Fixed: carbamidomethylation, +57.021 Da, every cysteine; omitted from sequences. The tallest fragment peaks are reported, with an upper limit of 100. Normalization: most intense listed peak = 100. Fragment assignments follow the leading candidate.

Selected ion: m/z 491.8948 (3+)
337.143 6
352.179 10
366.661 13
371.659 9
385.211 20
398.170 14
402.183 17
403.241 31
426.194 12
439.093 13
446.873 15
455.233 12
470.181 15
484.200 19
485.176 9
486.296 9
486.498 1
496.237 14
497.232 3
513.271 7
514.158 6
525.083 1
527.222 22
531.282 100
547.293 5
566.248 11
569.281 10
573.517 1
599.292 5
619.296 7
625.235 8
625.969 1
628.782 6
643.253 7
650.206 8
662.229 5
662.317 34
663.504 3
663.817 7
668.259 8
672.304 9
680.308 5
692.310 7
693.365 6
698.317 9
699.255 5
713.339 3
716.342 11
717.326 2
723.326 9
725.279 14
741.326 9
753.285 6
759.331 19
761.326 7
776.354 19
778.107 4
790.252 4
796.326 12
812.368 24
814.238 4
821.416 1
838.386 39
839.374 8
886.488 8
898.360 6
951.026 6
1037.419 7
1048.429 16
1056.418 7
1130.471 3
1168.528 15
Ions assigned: [(531.28, "y4"), (662.32, "y5"), (776.35, "y6"), (455.23, "b4"), (569.28, "b5"), (698.32, "b6"), (812.37, "b7"), (385.21, "y3-NH3"), (513.27, "y4-H2O"), (759.33, "y6-NH3"), (680.31, "b6-H2O"), (398.17, "b7-NH3^2+")]
First choice: AVHFNENMEQVR, 90%
Modifications: none; Chemical formula: C62H96N20O20S; Mass error: -13.9 ppm; Share of listed intensity explained: 34%; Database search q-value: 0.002; Residues whose order the peaks leave open: A1-F4, E9-R12

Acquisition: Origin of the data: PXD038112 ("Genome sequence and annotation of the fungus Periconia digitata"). Source organism: Periconia digitata. The sample: strain: Y3 (CNCM I-4278); material: mycelium. Proteolytic enzyme: trypsin. Recorded on timsTOF Pro.